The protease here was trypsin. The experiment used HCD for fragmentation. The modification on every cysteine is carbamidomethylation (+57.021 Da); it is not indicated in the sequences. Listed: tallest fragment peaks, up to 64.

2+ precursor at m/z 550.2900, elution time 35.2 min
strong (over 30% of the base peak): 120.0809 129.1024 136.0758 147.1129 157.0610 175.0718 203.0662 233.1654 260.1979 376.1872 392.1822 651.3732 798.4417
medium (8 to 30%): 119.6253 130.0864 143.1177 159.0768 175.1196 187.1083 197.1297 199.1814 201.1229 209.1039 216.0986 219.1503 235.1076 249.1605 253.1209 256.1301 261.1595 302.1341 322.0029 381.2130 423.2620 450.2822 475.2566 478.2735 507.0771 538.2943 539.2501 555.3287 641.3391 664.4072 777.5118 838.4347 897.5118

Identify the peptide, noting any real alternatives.
SDVFLDYLK (confidence 0.99)

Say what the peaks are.
imm. F 120.0809 | y1-H2O 129.1024 | y1-NH3 130.0864 | imm. Y 136.0758 | y1 147.1129 | a2 175.0718 | b2 203.0662 | internal FL-CO 233.1654 | y2 260.1979 | internal FL 261.1595 | b3 302.1341 | internal FLD 376.1872 | internal LDY 392.1822 | y3 423.2620 | internal DVFL 475.2566 | y4 538.2943 | internal FLDY 539.2501 | y5 651.3732 | y6 798.4417 | y7 897.5118

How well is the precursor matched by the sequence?
From the calculated m/z, 550.2871, an error of +5.2 ppm follows.